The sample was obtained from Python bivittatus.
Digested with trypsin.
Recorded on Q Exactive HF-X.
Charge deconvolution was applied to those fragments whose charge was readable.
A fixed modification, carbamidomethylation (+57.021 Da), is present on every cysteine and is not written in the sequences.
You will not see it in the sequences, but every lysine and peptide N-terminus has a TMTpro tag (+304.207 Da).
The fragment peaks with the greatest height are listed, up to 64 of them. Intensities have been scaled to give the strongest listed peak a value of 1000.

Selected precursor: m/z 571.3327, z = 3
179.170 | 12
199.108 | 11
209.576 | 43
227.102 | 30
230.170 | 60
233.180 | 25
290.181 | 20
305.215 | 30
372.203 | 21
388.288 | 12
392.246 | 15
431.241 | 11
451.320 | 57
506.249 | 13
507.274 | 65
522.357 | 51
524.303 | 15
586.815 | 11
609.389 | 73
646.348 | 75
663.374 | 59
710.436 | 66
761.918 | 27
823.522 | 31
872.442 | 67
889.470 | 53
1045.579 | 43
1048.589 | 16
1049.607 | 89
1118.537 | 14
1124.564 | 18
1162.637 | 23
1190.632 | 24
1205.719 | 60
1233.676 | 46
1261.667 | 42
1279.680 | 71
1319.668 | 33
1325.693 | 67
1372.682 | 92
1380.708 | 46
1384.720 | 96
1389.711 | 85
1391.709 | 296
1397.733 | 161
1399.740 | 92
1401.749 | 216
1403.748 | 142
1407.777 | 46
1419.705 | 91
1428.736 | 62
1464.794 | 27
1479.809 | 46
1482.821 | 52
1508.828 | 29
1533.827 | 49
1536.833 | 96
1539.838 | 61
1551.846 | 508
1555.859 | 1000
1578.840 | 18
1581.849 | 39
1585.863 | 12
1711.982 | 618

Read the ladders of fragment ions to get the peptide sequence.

Neutral mass 1710.976 Da (precursor m/z 571.3327, 3+).

y ions in order from the C-terminus, measured from water plus a proton (19.018):
y1 451.320: +432.302 = K(+304.21)
y2 522.357: +71.037 = A
y3 609.389: +87.032 = S
y4 710.436: +101.047 = T
y5 823.522: +113.086 = L/I
y7 1049.607: +226.085 = a gap that could be E + P
y8 1205.719: +156.112 = R
From the last y ion to the whole peptide (MH+): 506.26 = a gap that could be D + S, after taking off the terminal +304.21

Reading the b ions from the N-terminus, with a proton (1.007) as the start:
b1 392.246: +391.239 = S with the terminal +304.21
b2 507.274: +115.028 = D
b3 663.374: +156.100 = R
b5 889.470: +226.096 = a gap that could be E + P
b? 1190.632: +301.162 = a stretch of undetermined residues
b? 1261.667: +71.035 = A
From the final b ion to the full peptide (MH+, water subtracted): 432.31 = K(+304.21)

Together the steps give SDR[226.096 Da]LTSAK, with each open stretch written as its mass. I and L are not distinguished.

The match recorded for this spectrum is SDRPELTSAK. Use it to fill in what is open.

PE accounts for the 226.096 gap (calc. 226.095).
The whole peptide comes to 1710.976 Da, against 1710.976 measured.

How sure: 0.99
Ion assignments:
mz,ion
305.22,intact tag
372.20,b4-NH3^2+
392.25,b1
451.32,y1
507.27,b2
522.36,y2
586.82,b8-H2O^2+
609.39,y3
646.35,b3-NH3
663.37,b3
710.44,y4
823.52,y5
872.44,b5-NH3
889.47,b5
1049.61,y7
1162.64,a8
1190.63,b8
1205.72,y8
1233.68,a9
1261.67,b9
1711.98,precursor